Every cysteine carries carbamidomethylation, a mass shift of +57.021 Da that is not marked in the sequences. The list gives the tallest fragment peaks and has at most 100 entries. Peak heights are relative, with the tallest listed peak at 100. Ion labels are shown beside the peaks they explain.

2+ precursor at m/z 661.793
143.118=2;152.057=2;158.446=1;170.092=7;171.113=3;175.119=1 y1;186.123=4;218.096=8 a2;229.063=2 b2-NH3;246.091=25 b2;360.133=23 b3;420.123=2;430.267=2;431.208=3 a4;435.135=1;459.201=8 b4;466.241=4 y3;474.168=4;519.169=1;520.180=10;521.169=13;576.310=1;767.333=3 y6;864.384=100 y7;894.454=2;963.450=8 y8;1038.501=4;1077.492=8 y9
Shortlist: {"NMNVPGEDQYR": "99%"}
PTMs: none
Calculated monoisotopic mass: 1321.5721 Da
Intensity explained: 77%
Protein: Alkyl hydroperoxide reductase subunit F (ahpF, P35340)
Protein positions: 328-338
Protein's organism: Escherichia coli
Order not shown by the fragments: N1-M2, G6-D8, Q9-Y10

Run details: Origin (species): Escherichia coli. Experimental condition: strain: chi1488 (minicell-producing); material: minicells (cell poles); extract: anti-GFP pull-down of MS2-GFP-bound RNA, on-bead tryptic digest. The proteins had been digested by trypsin. The data come from Q Exactive Plus. Multiply charged fragments may be listed at their singly charged m/z, since the data were charge-deconvoluted.